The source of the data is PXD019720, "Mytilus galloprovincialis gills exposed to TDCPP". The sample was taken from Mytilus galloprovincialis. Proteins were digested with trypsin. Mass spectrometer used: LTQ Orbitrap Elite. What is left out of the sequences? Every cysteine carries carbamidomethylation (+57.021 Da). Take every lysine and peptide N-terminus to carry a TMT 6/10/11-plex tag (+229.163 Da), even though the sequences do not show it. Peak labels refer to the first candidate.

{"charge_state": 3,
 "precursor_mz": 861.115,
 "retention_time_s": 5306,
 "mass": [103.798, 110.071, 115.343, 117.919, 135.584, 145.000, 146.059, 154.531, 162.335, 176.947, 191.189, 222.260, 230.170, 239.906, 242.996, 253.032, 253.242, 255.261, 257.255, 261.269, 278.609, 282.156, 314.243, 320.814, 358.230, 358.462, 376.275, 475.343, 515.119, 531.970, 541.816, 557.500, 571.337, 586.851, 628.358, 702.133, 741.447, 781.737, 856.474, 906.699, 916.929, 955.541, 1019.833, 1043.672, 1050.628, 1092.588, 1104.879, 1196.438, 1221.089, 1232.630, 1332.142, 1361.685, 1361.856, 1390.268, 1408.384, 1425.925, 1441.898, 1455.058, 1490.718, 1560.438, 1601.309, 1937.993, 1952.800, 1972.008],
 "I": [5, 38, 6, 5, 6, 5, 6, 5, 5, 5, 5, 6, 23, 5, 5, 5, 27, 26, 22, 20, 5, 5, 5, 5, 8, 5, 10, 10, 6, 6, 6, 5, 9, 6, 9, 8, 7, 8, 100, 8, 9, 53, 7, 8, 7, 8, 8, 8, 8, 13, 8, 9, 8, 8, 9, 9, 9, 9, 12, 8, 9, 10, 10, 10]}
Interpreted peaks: y1 at 376.28 | y2 at 475.34 | y8 at 1232.63 | b1 at 358.23 | b4 at 571.34 | b5 at 628.36 | b6 at 741.45 | b7 at 856.47 | b8 at 955.54 | b9 at 1092.59 | b15-H2O^2 at 916.93 | imm H at 110.07 | tag ion at 230.17
Best candidate: QGGVGIDVHEQENEEQQVK [0.99]
Calculated monoisotopic mass: 2580.3186 Da | Explained intensity: 42% | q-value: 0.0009 | Source protein: Microtubule-associated protein 1 (MGAL_10B001951, A0A8B6FCP0) | Organism: Mytilus galloprovincialis | Precursor neutral mass: 2580.323 Da | Residues the ladder does not order: G2-V4, E10-Q11, E12-Q17